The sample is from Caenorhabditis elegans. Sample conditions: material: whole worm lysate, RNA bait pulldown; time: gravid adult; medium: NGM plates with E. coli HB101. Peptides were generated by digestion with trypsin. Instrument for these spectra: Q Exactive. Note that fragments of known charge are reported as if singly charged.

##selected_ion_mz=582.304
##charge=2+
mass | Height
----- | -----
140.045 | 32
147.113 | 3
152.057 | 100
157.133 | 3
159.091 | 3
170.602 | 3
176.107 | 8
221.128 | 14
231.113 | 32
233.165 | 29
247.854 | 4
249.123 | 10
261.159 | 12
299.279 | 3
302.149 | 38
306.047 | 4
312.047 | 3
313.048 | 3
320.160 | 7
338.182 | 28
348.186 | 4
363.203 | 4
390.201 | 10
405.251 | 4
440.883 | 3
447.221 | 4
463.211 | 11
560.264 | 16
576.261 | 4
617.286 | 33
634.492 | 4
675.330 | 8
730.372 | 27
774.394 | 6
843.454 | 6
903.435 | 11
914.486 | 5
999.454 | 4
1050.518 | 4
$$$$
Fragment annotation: 147.113 y1; 447.221 y4; 576.261 y5; 675.330 y6; 903.435 y8; 1050.518 y9; 261.159 b2; 390.201 b3; 774.394 b7; 233.165 a2
Sequences that fit: {"LFEVVEGQDK": 0.90}
Modified residues: none
Calculated mass: 1162.5870 Da
Bonds covered: 8 of 9
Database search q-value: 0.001
Source protein: Probable ATP-dependent RNA helicase DDX52 (ddx-52, Q21736)
Protein positions: 281-290
Species: Caenorhabditis elegans